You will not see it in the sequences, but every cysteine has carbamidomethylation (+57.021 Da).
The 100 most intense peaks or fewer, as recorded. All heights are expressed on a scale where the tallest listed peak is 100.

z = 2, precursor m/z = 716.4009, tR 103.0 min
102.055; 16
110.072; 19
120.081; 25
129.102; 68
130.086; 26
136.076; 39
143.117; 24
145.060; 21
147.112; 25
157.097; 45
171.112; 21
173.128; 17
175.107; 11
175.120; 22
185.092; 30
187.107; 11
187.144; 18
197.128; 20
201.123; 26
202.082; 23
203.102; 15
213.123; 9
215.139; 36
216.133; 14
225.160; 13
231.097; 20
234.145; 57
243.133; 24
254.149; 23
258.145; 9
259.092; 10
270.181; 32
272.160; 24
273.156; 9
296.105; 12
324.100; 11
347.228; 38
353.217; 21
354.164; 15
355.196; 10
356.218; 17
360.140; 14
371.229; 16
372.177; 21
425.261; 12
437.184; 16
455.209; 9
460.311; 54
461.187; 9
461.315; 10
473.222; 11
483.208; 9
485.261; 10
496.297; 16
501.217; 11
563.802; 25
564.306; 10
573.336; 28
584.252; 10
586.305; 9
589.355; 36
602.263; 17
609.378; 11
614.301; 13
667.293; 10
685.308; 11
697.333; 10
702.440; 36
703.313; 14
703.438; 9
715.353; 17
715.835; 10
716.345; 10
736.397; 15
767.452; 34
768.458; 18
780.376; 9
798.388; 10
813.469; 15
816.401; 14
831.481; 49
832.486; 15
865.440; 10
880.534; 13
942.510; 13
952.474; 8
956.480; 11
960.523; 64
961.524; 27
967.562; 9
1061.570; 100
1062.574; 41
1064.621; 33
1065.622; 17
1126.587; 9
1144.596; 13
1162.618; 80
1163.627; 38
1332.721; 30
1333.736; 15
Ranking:
#1 VGLTTEELELLSK (prob. 0.99)
Backbone bonds with an ion: 12 of 12 | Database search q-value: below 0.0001 | Protein's organism: Mytilus edulis
Assigned peaks: immonium E (102.055), a2 (129.102), y1-NH3 (130.086), internal GL-CO (143.117), y1 (147.112), b2 (157.097), internal GL (171.112), internal LS-CO (173.128), internal TT-CO (175.107), internal TT-H2O (185.092), internal LT-CO (187.144), internal LT-H2O (197.128), internal LS (201.123), internal TT (203.102), internal LT (215.139), y2-H2O (216.133), internal TE (231.097), y2 (234.145), internal EL (243.133), internal GLT-H2O (254.149), internal EE (259.092), b3 (270.181), internal GLT (272.160), y3 (347.228), b4-H2O (353.217), internal EEL-H2O (354.164), internal LEL (356.218), internal TEE (360.140), b4 (371.229), internal EEL (372.177), y4 (460.311), internal TTEE (461.187), y4 isotope (461.315), internal TEEL (473.222), internal ELEL (485.261), internal EELE (501.217), y5 (589.355), y6 (702.440), y6 isotope (703.438), y7-H2O (813.469), y7 (831.481), y7 isotope (832.486), y8-H2O (942.510), y8 (960.523), y8 isotope (961.524), y9 (1061.570), y9 isotope (1062.574), y10 (1162.618), y10 isotope (1163.627), y12 (1332.721)
Another precursor seems to contribute: SGGVDNGM[Oxidation]DVVDYKDVEPSLGTLAHIR [z=4] - b2 (145.060), y1 (175.120), b3 (202.082), y3 (425.261), y4 (496.297), y5 (609.378), y7 (767.452), y8 (880.534), y9 (967.562), y10 (1064.621)

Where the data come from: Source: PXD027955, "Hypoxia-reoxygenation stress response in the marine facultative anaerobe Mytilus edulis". The specimen is from Mytilus edulis. The sample: material: digestive gland mitochondria; extract: phosphoprotein enrichment; treatment: normoxic control. The digesting enzyme was trypsin. Instrument for these spectra: Q Exactive.